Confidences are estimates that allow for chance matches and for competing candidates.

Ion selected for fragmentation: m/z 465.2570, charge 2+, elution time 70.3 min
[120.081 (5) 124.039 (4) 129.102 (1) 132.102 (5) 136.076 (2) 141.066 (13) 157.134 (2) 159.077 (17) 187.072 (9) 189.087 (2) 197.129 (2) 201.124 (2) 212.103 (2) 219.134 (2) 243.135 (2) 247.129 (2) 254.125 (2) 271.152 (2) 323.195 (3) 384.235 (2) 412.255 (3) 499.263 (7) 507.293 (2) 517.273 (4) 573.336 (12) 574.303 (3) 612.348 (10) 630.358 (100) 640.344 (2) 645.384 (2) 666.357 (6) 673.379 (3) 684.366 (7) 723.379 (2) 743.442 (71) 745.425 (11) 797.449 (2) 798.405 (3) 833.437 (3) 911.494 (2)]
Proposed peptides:
- GELGGRLDL [0.99]
Modifications: none
Elemental formula: C39H68N12O14
Share of listed intensity explained: 72%
Bonds covered: 5 of 8
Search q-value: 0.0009
Protein match: EMILIN-1 (EMILIN1, Q9Y6C2)
Observed mass: 928.499 Da
Stretches of unproven order: G1-E2, G5-L7
Fragment assignments: 132.10 y1; 247.13 y2; 573.34 y5; 630.36 y6; 743.44 y7; 187.07 b2; 798.41 b8; 612.35 y6-H2O; 666.36 b7-NH3; 159.08 a2; 243.14 internal EL; 271.15 internal GGR; 384.24 internal LGGR

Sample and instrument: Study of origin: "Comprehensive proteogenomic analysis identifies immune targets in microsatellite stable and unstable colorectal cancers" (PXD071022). Organism: Homo sapiens. Conditions of this sample: material: primary tumor tissue (large intestine); clinical group: colorectal adenocarcinoma; extract: HLA class I peptides (W6/32 immunoprecipitation). No enzymatic digestion preceded the measurement of these peptides. Instrument | Orbitrap Ascend.